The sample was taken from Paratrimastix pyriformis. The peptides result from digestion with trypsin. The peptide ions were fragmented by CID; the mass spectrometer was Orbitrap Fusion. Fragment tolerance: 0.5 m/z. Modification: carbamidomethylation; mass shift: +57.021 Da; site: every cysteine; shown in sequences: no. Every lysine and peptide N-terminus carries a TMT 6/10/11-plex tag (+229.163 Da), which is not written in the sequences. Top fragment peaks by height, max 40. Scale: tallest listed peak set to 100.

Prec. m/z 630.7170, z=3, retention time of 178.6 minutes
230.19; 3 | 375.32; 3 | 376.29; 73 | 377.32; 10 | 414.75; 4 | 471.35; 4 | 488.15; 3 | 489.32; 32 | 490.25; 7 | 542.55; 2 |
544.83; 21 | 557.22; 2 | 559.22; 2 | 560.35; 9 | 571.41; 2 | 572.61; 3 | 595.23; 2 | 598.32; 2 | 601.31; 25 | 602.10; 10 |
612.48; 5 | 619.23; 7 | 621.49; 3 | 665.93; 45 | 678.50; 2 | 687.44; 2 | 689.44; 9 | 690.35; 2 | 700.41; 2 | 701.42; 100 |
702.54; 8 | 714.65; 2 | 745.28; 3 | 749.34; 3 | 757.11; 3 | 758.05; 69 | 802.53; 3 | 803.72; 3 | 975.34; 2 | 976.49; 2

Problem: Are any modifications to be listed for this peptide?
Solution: Negative.

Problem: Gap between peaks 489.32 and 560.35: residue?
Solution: The spacing of 71.03 matches alanine (A), whose residue mass is 71.04.

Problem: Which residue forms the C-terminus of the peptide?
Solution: The residue is lysine (K).

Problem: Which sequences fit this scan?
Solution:
  GPTLFTELIEALK | 0.99

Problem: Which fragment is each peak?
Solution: {"701.42": "b11^2", "376.29": "y1", "758.05": "b12^2", "665.93": "b10^2", "489.32": "y2", "601.31": "b9^2", "544.83": "b8^2", "377.32": "y1 13C", "689.44": "y4", "560.35": "y3", "490.25": "y2 13C", "471.35": "y2-18", "414.75": "b6-18^2", "690.35": "y4 13C", "598.32": "b4"}

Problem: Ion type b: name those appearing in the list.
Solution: b4, b8, b9, b10, b11 and b12.

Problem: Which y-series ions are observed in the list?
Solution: y1, y2, y3 and y4.

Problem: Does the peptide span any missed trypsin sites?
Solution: None.